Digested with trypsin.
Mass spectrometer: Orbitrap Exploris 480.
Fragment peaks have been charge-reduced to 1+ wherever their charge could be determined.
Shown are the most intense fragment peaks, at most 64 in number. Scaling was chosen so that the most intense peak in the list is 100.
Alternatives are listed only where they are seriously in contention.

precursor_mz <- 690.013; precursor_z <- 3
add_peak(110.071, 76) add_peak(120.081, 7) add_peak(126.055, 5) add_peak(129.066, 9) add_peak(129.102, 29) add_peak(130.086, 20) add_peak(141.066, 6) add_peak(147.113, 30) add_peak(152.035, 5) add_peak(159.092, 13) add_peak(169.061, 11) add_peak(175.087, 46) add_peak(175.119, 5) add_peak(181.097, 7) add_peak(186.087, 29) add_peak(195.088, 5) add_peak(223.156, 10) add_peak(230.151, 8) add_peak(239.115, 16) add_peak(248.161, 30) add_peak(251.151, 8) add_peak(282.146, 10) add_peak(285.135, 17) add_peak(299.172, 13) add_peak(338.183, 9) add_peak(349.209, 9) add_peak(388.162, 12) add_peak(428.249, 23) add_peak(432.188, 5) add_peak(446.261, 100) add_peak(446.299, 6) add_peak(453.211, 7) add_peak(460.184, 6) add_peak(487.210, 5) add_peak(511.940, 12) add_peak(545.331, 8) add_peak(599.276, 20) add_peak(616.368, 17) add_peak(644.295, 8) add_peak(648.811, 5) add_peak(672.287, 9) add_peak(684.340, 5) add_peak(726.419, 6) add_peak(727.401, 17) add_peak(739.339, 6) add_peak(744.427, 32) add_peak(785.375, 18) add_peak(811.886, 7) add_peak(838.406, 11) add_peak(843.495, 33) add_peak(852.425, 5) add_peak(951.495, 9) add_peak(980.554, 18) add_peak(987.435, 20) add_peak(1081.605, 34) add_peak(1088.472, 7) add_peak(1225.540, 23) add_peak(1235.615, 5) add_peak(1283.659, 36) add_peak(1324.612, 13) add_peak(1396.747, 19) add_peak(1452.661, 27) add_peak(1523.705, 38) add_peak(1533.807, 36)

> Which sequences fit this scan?
1. GQW(ox)FHISDTHVQAVPTTK | 0.90

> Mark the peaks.
110.071: imm H, 120.081: imm F, 129.102: y1-H2O, 130.086: y1-NH3, 147.113: y1, 159.092: imm W, 169.061: b2-NH3, 186.087: b2, 223.156: internal-HI-CO, 230.151: y2-H2O, 239.115: internal-TH, 248.161: y2, 251.151: internal-HI, 285.135: internal-FH, 299.172: internal-VQA, 338.183: internal-HIS, 349.209: y3, 388.162: b3, 428.249: y4-H2O, 446.261: y4, 453.211: internal-HISD, 487.210: internal-W(ox)FH, 545.331: y5, 616.368: y6, 644.295: a5, 672.287: b5, 684.340: precursor-NH3+++, 726.419: y7-H2O, 727.401: y7-NH3, 744.427: y7, 785.375: b6, 811.886: b14++, 843.495: y8, 980.554: y9, 987.435: b8, 1081.605: y10, 1088.472: b9, 1225.540: b10, 1283.659: y12, 1324.612: b11, 1396.747: y13, 1452.661: b12, 1523.705: b13, 1533.807: y14

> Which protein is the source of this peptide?
Ubiquitin carboxyl-terminal hydrolase 16 (USP16, Q9Y5T5), residues 791 to 808.